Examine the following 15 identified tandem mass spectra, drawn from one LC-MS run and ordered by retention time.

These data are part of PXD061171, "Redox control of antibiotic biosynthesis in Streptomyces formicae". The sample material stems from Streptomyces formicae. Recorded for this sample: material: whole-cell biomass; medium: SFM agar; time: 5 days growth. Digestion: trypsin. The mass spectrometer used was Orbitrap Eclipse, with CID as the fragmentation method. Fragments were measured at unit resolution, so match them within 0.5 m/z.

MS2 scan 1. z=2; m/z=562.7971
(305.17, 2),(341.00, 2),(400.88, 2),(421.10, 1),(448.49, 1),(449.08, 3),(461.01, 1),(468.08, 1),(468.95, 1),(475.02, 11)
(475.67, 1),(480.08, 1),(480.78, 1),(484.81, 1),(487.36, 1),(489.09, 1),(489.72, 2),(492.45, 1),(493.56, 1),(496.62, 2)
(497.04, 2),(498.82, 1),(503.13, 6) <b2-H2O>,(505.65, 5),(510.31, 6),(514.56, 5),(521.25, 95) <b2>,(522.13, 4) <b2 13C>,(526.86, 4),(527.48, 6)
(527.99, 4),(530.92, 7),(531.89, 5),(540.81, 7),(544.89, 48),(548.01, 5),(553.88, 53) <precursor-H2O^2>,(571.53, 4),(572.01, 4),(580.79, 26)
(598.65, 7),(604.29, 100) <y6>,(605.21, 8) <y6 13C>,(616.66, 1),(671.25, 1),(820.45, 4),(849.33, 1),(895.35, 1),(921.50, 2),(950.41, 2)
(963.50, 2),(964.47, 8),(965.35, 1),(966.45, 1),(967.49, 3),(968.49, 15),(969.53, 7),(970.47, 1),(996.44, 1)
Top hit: [TMTpro]-TDPSGSTR
Conf.: 85%

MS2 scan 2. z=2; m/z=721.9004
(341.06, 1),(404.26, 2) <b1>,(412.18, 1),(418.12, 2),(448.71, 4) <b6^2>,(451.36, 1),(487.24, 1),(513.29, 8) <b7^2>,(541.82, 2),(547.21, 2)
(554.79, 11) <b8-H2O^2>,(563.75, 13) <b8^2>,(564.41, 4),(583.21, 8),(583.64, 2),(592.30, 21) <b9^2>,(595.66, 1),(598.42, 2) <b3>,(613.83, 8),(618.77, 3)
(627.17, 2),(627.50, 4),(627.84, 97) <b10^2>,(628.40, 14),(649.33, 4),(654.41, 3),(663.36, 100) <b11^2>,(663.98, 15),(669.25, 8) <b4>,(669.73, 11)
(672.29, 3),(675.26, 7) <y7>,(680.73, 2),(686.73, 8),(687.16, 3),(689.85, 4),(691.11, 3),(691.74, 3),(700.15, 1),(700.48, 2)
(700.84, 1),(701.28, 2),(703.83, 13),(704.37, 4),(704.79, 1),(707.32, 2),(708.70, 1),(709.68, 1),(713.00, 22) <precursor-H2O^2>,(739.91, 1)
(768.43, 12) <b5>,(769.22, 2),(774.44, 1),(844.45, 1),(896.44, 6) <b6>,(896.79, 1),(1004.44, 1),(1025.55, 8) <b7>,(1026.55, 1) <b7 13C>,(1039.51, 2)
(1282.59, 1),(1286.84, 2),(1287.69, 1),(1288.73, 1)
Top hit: [TMTpro]-VGHAVQETGAAV
Conf.: 99%

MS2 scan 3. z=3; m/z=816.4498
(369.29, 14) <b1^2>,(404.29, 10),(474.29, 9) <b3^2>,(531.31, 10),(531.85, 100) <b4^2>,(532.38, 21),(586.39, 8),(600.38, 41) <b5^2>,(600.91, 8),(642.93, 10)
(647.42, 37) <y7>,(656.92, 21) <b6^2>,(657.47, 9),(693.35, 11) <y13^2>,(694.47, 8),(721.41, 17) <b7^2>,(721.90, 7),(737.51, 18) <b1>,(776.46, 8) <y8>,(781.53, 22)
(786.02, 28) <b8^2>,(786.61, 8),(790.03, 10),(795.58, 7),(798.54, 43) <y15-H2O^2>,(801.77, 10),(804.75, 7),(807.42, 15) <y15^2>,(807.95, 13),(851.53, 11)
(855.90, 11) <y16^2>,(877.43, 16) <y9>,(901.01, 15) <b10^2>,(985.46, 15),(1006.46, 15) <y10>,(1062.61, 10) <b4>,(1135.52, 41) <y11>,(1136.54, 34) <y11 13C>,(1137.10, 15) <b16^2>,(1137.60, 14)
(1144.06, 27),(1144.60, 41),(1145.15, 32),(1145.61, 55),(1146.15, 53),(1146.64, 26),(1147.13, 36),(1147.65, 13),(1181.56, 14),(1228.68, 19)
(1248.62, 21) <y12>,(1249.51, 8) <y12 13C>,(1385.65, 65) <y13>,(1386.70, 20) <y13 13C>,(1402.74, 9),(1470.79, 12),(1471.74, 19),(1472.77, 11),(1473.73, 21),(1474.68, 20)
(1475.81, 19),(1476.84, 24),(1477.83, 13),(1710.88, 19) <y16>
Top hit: [TMTpro]-K[TMTpro]PIDHIEETESGGGLTR
Conf.: 99%

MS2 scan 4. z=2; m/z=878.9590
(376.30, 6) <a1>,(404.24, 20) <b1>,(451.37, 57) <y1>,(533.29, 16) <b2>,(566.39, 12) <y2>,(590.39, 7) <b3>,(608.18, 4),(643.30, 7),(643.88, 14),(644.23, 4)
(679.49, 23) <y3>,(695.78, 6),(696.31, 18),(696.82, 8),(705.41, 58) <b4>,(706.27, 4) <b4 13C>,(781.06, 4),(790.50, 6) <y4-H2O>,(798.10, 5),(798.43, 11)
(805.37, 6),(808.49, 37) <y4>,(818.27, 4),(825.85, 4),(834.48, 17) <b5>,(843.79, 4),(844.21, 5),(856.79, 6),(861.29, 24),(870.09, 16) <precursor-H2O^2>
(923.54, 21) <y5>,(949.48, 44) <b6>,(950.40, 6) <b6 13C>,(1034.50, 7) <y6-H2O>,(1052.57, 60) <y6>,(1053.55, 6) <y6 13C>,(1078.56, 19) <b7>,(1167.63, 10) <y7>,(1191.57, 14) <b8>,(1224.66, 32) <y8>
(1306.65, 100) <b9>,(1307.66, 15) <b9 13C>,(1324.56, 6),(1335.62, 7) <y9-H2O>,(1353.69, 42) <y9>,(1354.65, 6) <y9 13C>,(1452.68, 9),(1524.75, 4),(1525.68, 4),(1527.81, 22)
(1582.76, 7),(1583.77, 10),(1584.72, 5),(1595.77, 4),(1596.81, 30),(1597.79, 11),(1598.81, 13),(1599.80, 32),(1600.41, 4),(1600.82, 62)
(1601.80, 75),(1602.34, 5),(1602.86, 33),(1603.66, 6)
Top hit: [TMTpro]-VEGDEDELDK[TMTpro]
Conf.: 99%

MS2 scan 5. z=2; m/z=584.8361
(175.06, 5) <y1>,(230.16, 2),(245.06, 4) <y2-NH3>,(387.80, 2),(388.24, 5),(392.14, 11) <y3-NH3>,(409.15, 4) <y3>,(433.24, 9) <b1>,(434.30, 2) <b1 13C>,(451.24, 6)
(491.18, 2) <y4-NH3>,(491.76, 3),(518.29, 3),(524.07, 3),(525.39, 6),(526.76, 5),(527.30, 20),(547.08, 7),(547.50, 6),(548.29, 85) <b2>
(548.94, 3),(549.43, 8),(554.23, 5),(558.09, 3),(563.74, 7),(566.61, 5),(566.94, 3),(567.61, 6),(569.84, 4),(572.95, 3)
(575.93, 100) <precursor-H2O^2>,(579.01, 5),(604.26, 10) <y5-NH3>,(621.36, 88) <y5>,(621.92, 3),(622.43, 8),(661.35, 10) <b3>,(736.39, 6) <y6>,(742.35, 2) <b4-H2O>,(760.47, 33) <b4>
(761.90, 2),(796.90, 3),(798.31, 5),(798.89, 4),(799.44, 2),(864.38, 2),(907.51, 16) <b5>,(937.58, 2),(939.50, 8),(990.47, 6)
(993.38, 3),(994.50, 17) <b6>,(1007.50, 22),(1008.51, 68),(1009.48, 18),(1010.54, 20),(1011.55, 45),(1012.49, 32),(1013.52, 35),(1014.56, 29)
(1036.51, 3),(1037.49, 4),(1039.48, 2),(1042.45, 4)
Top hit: [TMTpro]-QDLVFSR
Conf.: 99%

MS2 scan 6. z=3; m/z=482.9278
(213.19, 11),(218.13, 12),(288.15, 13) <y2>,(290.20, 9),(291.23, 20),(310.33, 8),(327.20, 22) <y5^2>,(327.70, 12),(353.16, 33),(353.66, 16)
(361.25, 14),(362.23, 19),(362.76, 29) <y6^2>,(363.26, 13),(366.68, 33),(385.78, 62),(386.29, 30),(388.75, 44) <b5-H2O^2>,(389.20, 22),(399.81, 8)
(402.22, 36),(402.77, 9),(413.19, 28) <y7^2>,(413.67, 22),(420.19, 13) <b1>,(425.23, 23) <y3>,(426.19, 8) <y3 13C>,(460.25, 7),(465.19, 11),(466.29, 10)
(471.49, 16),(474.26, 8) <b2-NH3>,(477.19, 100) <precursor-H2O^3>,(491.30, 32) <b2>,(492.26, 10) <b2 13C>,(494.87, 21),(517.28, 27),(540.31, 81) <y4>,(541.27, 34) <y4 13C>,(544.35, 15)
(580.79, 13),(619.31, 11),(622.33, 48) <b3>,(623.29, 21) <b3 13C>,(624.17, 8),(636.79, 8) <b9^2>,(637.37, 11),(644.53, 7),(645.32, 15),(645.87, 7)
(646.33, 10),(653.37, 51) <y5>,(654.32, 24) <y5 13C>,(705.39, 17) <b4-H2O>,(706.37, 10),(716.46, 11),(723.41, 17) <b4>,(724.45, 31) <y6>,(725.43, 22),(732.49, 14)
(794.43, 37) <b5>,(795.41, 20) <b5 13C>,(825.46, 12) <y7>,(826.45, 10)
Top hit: [TMTpro]-DAMTAIDHLR
Conf.: 99%

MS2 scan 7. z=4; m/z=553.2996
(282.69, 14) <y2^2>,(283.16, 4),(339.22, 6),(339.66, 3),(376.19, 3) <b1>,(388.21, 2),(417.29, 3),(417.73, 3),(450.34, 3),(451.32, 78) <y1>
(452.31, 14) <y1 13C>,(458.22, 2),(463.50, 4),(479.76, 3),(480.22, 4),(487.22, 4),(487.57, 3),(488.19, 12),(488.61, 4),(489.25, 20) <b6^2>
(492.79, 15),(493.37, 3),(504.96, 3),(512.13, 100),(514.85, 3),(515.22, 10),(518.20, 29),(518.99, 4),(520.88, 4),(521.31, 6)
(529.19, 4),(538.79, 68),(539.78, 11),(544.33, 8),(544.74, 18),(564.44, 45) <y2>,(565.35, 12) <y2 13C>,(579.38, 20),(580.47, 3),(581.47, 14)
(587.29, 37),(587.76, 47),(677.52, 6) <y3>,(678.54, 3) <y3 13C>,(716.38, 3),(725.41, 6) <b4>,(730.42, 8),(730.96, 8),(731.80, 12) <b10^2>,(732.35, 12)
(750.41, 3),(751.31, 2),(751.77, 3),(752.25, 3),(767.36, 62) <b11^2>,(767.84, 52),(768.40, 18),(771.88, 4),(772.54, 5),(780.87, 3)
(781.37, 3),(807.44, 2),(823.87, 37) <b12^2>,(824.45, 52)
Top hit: [TMTpro]-AAYDHDEPC[Carbamidomethyl]VAIIK[TMTpro]
Conf.: 99%

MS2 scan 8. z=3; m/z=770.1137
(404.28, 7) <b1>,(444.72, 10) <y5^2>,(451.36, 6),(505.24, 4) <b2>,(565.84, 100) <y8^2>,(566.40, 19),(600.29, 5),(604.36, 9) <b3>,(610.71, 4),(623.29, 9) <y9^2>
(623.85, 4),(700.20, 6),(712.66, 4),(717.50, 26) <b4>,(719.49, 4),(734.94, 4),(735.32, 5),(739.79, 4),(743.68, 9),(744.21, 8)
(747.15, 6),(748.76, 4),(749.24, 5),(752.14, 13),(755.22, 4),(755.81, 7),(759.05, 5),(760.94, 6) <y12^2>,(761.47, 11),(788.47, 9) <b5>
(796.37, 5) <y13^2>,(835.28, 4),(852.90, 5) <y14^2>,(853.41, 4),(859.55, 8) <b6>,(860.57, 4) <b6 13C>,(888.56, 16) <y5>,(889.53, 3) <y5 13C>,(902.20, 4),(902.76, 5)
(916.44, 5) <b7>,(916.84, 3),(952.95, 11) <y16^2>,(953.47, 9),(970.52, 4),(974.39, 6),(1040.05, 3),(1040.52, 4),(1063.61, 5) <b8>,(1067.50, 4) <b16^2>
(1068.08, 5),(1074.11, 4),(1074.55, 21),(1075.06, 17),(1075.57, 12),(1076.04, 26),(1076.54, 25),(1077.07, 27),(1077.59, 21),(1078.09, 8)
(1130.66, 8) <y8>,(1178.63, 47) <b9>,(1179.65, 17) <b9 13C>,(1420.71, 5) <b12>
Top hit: [TMTpro]-VTVIAAGFDGGQPPSK[TMTpro]R
Conf.: 99%

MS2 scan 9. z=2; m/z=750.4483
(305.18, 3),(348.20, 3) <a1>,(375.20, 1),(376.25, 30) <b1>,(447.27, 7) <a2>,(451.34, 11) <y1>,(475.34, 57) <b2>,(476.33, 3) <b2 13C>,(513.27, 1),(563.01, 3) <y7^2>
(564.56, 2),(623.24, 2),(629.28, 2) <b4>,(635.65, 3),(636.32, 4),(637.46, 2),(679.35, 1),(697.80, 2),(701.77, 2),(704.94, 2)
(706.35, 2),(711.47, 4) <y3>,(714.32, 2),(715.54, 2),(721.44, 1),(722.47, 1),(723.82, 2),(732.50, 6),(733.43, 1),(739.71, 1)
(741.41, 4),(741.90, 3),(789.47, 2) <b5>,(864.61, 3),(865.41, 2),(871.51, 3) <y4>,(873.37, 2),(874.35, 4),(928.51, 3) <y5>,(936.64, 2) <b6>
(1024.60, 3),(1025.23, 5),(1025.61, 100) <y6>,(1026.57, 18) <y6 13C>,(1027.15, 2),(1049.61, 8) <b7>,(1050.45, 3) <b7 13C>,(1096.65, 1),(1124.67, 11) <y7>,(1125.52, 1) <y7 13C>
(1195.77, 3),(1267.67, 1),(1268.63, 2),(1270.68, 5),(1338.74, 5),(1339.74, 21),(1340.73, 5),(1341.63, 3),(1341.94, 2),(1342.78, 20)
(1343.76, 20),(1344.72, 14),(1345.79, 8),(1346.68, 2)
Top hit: [TMTpro]-AVPGC[Carbamidomethyl]FLK[TMTpro]
Conf.: 99%

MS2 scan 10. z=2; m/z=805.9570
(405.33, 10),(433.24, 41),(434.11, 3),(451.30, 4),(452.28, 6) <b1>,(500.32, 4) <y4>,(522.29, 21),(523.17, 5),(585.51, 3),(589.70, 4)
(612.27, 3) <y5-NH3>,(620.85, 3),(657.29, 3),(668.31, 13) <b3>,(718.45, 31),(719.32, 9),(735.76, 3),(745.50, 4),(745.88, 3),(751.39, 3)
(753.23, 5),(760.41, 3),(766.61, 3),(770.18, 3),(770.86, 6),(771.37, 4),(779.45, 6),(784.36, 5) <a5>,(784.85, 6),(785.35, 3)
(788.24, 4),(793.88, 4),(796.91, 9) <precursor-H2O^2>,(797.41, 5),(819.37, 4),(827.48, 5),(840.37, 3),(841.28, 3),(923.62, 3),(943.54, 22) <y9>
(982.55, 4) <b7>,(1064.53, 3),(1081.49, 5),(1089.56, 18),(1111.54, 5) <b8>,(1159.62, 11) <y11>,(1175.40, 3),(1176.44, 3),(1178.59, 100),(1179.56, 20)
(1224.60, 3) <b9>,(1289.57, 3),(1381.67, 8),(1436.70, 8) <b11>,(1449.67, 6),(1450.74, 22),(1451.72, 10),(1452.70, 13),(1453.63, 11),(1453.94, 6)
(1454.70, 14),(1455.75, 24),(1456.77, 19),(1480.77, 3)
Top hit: [TMTpro]-FTDSGAVELVIR
Conf.: 90%

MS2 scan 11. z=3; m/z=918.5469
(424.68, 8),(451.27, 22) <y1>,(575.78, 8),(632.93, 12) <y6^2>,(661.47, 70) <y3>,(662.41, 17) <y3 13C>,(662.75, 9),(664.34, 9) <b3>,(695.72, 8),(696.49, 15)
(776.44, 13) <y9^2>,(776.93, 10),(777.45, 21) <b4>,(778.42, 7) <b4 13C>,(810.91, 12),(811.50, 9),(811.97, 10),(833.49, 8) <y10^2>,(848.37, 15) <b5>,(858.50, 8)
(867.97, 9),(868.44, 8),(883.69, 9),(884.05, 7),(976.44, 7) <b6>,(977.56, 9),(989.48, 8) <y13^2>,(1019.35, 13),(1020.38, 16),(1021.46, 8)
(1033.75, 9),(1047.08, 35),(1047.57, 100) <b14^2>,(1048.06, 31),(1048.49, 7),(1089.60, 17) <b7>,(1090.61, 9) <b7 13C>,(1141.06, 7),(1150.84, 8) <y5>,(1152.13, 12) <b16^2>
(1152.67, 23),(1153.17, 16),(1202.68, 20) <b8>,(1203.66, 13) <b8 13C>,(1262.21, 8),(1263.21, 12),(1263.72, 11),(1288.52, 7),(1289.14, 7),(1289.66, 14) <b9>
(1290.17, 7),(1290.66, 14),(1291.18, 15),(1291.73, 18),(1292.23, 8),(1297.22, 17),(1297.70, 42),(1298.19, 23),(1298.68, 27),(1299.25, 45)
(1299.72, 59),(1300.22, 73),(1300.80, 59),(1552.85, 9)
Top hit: [TMTpro]-TEEIAQLISAENGK[TMTpro]PIK[TMTpro]
Conf.: 99%

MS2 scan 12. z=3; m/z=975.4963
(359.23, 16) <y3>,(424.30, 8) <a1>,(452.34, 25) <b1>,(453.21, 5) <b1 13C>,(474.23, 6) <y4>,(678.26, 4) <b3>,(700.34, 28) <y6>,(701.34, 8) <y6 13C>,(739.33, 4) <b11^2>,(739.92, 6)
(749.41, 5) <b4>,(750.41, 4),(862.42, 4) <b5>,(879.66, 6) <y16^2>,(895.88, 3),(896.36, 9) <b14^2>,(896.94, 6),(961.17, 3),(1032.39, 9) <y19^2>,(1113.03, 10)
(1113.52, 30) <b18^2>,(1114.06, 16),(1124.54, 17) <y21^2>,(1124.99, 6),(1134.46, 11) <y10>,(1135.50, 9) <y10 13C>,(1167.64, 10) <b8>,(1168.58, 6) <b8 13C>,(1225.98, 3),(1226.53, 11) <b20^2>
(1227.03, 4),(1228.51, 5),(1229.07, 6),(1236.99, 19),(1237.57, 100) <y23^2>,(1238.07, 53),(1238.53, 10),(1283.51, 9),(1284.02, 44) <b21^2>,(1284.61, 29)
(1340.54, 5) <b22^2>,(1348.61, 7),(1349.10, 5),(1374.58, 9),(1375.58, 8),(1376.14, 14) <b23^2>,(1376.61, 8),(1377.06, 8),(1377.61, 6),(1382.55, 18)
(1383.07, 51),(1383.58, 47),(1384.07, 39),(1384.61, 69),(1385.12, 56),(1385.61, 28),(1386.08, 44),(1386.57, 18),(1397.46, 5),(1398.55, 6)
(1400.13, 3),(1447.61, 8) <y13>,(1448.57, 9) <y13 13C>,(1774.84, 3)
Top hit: [TMTpro]-FPEAISFAPGRPSEGTFEPEDLAR
Conf.: 99%

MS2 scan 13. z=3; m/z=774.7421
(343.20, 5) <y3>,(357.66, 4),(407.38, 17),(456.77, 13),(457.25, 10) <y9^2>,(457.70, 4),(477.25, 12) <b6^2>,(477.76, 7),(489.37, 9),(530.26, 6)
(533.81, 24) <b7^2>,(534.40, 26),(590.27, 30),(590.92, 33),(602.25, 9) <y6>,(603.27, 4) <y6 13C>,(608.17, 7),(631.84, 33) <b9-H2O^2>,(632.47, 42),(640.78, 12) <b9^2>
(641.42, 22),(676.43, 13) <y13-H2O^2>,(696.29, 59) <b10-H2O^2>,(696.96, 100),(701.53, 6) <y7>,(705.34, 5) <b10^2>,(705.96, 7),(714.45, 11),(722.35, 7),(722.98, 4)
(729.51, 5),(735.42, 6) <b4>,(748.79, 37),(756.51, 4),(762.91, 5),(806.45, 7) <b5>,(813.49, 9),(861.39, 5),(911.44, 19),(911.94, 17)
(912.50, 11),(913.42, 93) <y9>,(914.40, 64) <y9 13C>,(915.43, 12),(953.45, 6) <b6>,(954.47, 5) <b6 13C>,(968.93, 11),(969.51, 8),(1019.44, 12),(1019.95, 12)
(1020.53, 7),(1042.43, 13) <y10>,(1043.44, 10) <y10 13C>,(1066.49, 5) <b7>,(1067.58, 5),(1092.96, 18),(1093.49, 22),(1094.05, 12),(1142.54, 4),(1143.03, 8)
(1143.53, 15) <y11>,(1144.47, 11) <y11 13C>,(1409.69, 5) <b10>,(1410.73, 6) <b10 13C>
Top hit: [TMTpro]-TDITAFLLTEPDVGSDPAR
Conf.: 90%

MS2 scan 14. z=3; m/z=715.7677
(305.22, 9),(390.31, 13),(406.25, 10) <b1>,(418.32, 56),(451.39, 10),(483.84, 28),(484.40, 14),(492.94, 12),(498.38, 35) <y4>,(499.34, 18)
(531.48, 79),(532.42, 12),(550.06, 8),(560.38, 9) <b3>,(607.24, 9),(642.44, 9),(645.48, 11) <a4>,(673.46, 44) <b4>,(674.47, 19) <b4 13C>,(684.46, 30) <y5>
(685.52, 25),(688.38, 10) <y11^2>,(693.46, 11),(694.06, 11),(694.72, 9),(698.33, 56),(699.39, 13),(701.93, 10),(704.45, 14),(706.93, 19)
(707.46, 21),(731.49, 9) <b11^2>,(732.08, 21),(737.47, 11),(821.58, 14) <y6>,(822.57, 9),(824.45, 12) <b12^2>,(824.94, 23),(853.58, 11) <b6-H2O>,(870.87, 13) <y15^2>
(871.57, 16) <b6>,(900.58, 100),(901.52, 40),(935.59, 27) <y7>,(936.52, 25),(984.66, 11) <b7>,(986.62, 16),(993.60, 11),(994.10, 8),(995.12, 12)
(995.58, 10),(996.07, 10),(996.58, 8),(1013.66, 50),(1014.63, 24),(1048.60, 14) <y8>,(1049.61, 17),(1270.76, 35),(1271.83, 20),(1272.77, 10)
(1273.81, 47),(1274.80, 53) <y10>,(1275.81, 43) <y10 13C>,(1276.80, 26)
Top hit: [TMTpro]-TPGLPTILINHWPLLR
Conf.: 99%

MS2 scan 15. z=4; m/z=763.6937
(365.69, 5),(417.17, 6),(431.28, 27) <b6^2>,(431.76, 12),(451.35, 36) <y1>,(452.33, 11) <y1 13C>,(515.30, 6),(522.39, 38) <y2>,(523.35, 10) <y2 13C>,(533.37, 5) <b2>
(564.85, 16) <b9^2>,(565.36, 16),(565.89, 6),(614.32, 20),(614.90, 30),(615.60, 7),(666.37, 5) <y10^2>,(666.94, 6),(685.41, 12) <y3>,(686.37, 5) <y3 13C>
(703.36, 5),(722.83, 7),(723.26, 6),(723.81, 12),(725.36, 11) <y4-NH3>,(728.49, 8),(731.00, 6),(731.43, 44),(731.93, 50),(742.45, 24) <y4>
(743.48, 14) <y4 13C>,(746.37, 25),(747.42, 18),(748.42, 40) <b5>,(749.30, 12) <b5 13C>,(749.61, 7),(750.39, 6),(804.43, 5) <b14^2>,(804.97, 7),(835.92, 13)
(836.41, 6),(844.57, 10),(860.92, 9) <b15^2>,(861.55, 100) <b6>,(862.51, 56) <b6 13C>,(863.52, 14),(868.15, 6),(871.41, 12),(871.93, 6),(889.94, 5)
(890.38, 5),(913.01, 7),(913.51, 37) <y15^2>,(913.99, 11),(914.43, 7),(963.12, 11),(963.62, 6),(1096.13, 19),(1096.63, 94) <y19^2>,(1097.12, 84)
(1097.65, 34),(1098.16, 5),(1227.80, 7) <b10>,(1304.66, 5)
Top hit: [TMTpro]-EVASGIPAVVPIAVIGWFGAAGYAK[TMTpro]
Conf.: 90%